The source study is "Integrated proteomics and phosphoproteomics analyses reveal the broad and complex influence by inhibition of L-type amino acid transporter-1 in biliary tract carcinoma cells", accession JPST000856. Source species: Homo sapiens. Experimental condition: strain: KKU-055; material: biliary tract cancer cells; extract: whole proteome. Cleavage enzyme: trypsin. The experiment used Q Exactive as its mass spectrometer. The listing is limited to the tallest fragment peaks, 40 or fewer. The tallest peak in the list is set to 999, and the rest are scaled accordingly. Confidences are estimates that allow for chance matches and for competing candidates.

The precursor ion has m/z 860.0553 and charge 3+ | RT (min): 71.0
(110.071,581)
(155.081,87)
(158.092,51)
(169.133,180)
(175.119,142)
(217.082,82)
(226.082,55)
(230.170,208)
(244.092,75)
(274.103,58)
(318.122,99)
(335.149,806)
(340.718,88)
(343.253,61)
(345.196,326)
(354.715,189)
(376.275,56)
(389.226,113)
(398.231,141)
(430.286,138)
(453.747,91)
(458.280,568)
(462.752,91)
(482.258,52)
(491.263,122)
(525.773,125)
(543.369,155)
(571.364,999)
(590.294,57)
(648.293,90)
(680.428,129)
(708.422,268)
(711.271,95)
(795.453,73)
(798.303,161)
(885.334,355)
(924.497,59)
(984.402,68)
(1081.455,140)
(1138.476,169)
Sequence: (+229.16)-DLLHSEGSENEGPVSSSSSDC(+57.02)R
Confidence in the match: 99%
Modifications: a TMT 6/10/11-plex tag on the N-terminus and carbamidomethylation on C21 | Mass error: -0.4 ppm | Share of listed intensity explained: 94% | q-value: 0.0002 | Protein: Serine/threonine-protein phosphatase 4 regulatory subunit 2 (PPP4R2, Q9NY27) | Protein positions: 357-378 | Taxon: Homo sapiens | Order not fixed by the main ion series: S8-E11, S17-D20
Explained peaks:
(110.071,581) = imm H
(155.081,87) = int. GP
(158.092,51) = y1-NH3
(169.133,180) = ?
(175.119,142) = y1
(217.082,82) = int. SE
(226.082,55) = int. EN-H2O
(230.170,208) = tag ion
(244.092,75) = int. EN
(274.103,58) = int. SEG
(318.122,99) = y2-NH3
(335.149,806) = y2
(340.718,88) = ?
(343.253,61) = ?
(345.196,326) = b1
(354.715,189) = b4(2+)
(376.275,56) = ?
(389.226,113) = b5-H2O(2+)
(398.231,141) = b5(2+)
(430.286,138) = a2
(453.747,91) = b6-H2O(2+)
(458.280,568) = b2
(462.752,91) = b6(2+)
(482.258,52) = b7-H2O(2+)
(491.263,122) = b7(2+)
(525.773,125) = b8-H2O(2+)
(543.369,155) = a3
(571.364,999) = b3
(590.294,57) = b9-H2O(2+)
(648.293,90) = ?
(680.428,129) = a4
(708.422,268) = b4
(711.271,95) = y6
(795.453,73) = b5
(798.303,161) = y7
(885.334,355) = y8
(924.497,59) = b6
(984.402,68) = y9
(1081.455,140) = y10
(1138.476,169) = y11